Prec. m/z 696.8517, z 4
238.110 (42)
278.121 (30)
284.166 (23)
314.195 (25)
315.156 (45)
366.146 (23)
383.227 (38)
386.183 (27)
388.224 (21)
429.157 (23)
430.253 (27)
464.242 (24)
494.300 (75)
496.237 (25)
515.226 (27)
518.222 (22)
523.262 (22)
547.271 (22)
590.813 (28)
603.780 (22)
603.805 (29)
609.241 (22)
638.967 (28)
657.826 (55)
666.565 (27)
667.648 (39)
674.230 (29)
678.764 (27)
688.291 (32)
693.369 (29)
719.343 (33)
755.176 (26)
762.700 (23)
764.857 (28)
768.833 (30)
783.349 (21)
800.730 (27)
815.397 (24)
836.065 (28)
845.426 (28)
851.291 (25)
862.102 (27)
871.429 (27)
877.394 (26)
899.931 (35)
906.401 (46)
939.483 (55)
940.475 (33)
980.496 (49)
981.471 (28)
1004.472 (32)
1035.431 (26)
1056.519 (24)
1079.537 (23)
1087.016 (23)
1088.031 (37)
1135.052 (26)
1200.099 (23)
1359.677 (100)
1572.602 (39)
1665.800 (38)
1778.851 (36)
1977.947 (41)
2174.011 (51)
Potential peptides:
- ALSNLIDVYHNYSNIQGNHHALYK (prob. 90%)
PTMs: none
Molecular formula: C125H186N36O37
Theoretical neutral mass: 2783.3780 Da
Precursor error: -0.1 ppm
Cleavages seen: 6 of 23
From protein: Protein S100-A8 (S100a8, P27005)
Position in protein: 8-31
Species: Mus musculus
Matched peaks: 494.30 -> y4, 939.48 -> y8, 1778.85 -> y15-17, 590.81 -> y10^2, 1135.05 -> y19-17^2, 762.70 -> y19^3, 1087.02 -> y18^2, 1200.10 -> y20^2

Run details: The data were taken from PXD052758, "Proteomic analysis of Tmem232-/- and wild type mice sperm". Sample: Mus musculus. Sample conditions: material: sperm from caudal epididymis; time: 8 weeks old; multiplexed genotypes: Tmem232 knockout and wild type. Cleaved with trypsin. Source instrument: timsTOF Pro. Where isotope peaks gave a fragment's charge, it was converted to its singly charged m/z.